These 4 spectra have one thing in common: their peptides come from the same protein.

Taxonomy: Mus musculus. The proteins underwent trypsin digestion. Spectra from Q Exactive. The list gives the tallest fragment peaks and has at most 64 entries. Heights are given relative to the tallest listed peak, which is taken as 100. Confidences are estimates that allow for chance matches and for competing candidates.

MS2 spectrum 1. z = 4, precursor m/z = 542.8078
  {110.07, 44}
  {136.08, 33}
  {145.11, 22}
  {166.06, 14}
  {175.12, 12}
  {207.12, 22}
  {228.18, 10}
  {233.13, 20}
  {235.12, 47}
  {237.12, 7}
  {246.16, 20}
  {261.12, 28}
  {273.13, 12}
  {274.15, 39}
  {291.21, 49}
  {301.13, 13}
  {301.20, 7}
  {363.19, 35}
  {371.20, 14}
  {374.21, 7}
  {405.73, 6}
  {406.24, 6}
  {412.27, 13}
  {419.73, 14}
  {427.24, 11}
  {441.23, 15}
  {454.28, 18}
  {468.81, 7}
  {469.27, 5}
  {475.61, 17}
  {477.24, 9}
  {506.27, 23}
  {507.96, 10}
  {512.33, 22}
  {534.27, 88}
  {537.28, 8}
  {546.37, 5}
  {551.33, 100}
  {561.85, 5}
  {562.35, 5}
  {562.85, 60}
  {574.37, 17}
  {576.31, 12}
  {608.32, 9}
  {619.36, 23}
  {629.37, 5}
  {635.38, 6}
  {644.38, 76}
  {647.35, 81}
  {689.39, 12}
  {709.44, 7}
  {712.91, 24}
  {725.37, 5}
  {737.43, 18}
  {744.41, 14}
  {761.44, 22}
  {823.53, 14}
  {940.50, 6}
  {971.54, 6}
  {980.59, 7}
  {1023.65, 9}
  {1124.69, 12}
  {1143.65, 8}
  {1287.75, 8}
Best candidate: [+144.1021]-EPYIPHYTSLK[+144.1021]PYK[+144.1021] (99%)
Ion assignments: y_1 291.21; y_2 454.28; y_3 551.33; y_4 823.53; y_4^2 412.27; y_5^2 468.81; y_6 1023.65; y_6^2 512.33; y_7 1124.69; y_7^2 562.85; y_8 1287.75; y_8^2 644.38; y_9^2 712.91; y_9^3 475.61; y_10^2 761.44; y_10^3 507.96; b_1 274.15; b_2 371.20; b_3 534.27; b_4 647.35; b_5 744.41; b_6^2 441.23; y_8-H2O^2 635.38; a_1 246.16; a_3 506.27; a_4 619.36; internal PH-CO 207.12; internal PY-CO 233.13; internal PH 235.12; internal PY 261.12; internal HY-CO 273.13; internal HY 301.13; internal PYI 374.21; internal TSLK[+144.1021] 574.37; internal PYIPH 608.32; immonium H 110.07; immonium Y 136.08; tag ion 145.11

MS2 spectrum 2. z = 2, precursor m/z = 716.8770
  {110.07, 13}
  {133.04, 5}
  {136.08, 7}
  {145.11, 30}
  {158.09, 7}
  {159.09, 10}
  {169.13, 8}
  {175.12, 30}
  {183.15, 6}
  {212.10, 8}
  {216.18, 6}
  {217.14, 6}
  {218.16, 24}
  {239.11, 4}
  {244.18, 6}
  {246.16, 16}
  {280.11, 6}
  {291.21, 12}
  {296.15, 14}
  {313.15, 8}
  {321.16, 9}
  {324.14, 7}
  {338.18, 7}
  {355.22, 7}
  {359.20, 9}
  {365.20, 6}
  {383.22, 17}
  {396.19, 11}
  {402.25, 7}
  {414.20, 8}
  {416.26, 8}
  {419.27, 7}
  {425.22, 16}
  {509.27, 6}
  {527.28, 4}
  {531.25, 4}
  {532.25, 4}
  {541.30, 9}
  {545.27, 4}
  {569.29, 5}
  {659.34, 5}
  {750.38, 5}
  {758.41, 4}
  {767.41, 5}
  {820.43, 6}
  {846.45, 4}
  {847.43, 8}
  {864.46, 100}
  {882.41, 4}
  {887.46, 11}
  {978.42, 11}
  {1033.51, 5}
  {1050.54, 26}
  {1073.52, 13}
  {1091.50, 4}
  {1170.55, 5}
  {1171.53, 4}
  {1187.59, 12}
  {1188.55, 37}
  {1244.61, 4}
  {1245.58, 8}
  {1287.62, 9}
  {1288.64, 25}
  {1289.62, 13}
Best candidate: [+144.1021]-THWPNTTIYR (99%)
Ion assignments: y_1 175.12; y_2 338.18; y_6 767.41; y_7 864.46; y_8 1050.54; y_9 1187.59; b_1 246.16; b_2 383.22; b_3 569.29; y_1-NH3 158.09; y_2-NH3 321.16; y_6-NH3 750.38; y_7-H2O 846.45; y_7-NH3 847.43; y_8-NH3 1033.51; b_2-H2O 365.20; a_1 218.16; a_2 355.22; a_3 541.30; internal PN 212.10; internal HW-CO 296.15; internal PNT 313.15; internal HW 324.14; internal PNTT 414.20; internal PNTTI 527.28; immonium H 110.07; immonium Y 136.08; immonium W 159.09; tag ion 145.11

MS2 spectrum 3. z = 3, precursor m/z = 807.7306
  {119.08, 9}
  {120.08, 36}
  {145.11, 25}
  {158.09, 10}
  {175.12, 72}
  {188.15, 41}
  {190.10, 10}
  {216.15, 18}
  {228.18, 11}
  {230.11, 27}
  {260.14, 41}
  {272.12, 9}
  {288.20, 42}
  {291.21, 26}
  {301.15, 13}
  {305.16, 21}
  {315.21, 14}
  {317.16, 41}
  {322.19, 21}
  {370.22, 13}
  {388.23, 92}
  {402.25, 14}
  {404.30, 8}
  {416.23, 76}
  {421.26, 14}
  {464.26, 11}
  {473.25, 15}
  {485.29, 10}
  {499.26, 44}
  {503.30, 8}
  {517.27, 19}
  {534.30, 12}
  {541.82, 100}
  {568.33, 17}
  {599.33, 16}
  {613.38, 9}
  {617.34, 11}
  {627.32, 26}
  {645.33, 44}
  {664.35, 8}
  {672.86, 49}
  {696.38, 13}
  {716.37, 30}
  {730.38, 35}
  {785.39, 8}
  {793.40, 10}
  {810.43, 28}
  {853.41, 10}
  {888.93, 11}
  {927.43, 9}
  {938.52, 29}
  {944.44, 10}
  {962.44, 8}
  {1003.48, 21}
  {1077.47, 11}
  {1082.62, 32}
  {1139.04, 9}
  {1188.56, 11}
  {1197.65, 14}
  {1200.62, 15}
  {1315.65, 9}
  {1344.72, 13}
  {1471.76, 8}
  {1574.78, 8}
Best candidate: [+144.1021]-DGVTQAMDDFDK[+144.1021]NQFVFR (99%)
Ion assignments: y_1 175.12; y_2 322.19; y_3 421.26; y_4 568.33; y_5 696.38; y_6 810.43; y_7 1082.62; y_7^2 541.82; y_8 1197.65; y_8^2 599.33; y_9 1344.72; y_9^2 672.86; y_10^2 730.38; y_11 1574.78; y_12^2 853.41; y_13^2 888.93; y_15^2 1003.48; b_1 260.14; b_2 317.16; b_3 416.23; b_4 517.27; b_5 645.33; b_6 716.37; b_8 962.44; b_9 1077.47; b_14^2 927.43; y_1-NH3 158.09; y_2-NH3 305.16; y_6-NH3 793.40; y_9-NH3^2 664.35; b_4-H2O 499.26; b_5-H2O 627.32; a_3 388.23; a_5 617.34; internal TQ 230.11; internal TQA 301.15; immonium F 120.08; tag ion 145.11

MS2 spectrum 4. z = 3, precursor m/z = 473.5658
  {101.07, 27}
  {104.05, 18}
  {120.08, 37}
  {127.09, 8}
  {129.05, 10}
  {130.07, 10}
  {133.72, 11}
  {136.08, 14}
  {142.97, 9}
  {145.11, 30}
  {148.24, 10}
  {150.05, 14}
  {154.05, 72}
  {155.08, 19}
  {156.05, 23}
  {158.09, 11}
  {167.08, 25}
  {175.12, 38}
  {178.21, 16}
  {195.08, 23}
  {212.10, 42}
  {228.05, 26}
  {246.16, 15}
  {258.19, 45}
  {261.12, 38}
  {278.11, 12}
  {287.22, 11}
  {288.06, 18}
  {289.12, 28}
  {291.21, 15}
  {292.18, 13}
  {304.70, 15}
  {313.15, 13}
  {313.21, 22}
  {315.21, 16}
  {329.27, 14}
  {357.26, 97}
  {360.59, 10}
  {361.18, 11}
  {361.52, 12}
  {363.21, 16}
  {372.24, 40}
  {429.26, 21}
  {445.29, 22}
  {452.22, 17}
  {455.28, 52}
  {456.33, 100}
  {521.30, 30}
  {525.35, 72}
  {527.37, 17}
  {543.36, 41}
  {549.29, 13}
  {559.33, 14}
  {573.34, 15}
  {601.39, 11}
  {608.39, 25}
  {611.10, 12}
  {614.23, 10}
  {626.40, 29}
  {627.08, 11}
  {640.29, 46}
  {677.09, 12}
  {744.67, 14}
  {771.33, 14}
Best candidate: [+144.1021]-FAWVMGMNYR (99%)
Ion assignments: y_1 175.12; y_3 452.22; y_5 640.29; y_6 771.33; b_1 292.18; b_2 363.21; b_3 549.29; y_1-NH3 158.09; a_3 521.30; immonium M 104.05; immonium F 120.08; immonium Y 136.08; tag ion 145.11

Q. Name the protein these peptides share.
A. Ciliary microtubule inner protein 2A (Cimip2a, Q9D4K5).

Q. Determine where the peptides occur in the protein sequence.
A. EPYIPHYTSLKPYK (83-96), FAWVMGMNYR (228-237), DGVTQAMDDFDKNQFVFR (238-255), THWPNTTIYR (268-277).

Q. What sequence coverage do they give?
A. Coverage: 52 of 319 residues, 16%.